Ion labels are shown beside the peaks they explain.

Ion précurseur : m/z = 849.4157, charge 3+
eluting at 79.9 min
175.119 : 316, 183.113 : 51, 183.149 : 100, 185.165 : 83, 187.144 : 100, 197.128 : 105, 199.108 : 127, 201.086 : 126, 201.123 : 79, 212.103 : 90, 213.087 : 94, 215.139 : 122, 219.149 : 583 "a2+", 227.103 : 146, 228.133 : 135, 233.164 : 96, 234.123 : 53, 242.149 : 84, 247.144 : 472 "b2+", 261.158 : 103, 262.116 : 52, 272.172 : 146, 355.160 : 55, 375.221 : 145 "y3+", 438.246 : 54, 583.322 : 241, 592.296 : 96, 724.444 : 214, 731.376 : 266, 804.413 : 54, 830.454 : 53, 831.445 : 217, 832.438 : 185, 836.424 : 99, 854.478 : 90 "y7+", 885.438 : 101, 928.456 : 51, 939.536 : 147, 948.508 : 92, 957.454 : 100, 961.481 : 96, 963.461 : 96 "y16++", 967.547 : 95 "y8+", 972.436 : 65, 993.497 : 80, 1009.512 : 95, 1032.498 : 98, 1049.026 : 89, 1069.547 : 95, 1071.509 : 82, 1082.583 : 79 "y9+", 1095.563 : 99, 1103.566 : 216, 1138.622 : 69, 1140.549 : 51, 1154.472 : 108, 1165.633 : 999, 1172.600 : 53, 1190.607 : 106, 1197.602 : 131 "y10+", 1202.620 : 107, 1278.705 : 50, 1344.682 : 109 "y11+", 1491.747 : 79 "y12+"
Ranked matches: {"VFLNFASEM(ox)FFDDLHDVKLDK": "strong"}
Modifications: oxidation on M9
Molecular formula: C118H172N26O35S
Error: +2.1 ppm
Backbone bonds with an ion: 9 of 20
Protein: Coactosin-like protein (DPMN_170267, A0A9D4DYX7)
Location: 105-125
Protein's organism: Dreissena polymorpha
Neutral mass: 2545.225 Da

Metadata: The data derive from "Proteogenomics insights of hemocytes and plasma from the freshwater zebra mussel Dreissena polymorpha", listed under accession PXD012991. The origin of the sample is Dreissena polymorpha. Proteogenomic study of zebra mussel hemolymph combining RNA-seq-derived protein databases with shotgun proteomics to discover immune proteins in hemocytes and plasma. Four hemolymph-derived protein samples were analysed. Digestion protease: trypsin. Measurements were performed with Q Exactive as the instrument.